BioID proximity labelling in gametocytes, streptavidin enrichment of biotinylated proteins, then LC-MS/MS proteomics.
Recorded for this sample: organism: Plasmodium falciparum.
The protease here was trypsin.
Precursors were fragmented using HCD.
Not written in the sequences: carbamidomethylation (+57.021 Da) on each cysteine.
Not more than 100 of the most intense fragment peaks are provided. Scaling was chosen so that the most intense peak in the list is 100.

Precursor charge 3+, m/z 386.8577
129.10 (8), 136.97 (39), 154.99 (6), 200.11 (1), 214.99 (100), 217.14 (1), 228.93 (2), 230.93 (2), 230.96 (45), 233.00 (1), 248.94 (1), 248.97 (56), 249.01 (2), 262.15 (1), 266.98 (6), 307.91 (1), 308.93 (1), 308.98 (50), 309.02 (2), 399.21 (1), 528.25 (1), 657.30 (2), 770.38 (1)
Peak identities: 262.15 is y(2) +SR, 399.21 is y(3) +H, 200.11 is y(3)^2+, 528.25 is y(4) +E, 657.30 is y(5) +E, 770.38 is y(6) +L
Proposed sequence: EKMLEEHSR - 90%
Formula: C47H79N15O17S; Calculated mass: 1157.5499 Da; Error: +1.2 ppm; Share of listed intensity explained: 2%; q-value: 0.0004; Neutral mass: 1157.551 Da